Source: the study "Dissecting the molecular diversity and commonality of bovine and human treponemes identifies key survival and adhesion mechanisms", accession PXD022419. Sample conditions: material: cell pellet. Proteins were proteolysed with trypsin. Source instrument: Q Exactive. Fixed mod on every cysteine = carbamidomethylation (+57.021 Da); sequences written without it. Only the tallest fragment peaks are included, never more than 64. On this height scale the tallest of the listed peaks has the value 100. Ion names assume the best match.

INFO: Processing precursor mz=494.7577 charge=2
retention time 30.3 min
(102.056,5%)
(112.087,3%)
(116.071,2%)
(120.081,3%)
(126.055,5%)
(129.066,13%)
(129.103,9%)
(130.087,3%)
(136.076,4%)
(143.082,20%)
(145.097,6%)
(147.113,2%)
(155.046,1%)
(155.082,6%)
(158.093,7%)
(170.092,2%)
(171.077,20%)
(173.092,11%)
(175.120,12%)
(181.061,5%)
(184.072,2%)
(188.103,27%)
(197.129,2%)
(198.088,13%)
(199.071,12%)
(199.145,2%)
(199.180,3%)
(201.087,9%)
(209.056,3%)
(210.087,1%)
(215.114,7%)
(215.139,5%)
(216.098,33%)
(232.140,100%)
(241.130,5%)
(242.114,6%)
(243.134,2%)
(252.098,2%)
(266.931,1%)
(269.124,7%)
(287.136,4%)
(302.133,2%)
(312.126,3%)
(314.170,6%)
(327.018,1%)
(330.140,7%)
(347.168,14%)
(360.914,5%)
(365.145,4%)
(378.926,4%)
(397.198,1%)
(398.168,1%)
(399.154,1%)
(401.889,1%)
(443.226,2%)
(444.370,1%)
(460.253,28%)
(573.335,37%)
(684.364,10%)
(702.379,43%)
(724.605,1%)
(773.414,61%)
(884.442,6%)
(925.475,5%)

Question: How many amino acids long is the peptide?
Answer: 9 residues.

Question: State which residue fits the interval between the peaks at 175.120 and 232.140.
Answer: Gap of 57.020 observed, consistent with residue mass 57.021 for glycine (G).

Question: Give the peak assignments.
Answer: 175.12 = y1; 232.14 = y2; 347.17 = y3; 460.25 = y4; 573.34 = y5; 702.38 = y6; 773.41 = y7; 216.10 = b2; 287.14 = b3; 158.09 = y1-NH3; 215.11 = y2-NH3; 330.14 = y3-NH3; 443.23 = y4-NH3; 684.36 = y6-H2O; 198.09 = b2-H2O; 199.07 = b2-NH3; 269.12 = b3-H2O; 398.17 = b4-H2O; 399.15 = b4-NH3; 188.10 = a2; 145.10 = internal-TA-CO; 155.08 = internal-TA-H2O; 173.09 = internal-TA; 201.09 = internal-AE; 215.14 = internal-EI-CO; 243.13 = internal-EI; 302.13 = internal-TAE; 314.17 = internal-AEI; 102.06 = Imm-E; 112.09 = Imm-R-NH3

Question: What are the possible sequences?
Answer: NTAEIIDGR
P(correct): 99%

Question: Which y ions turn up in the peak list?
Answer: y1, y2, y3, y4, y5, y6 and y7.

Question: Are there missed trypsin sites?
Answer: No missed cleavages.

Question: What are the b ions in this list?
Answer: b2 and b3.

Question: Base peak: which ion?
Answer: What appears at m/z 232.140 is y2, namely the last 2 residues (GR), charge 1+.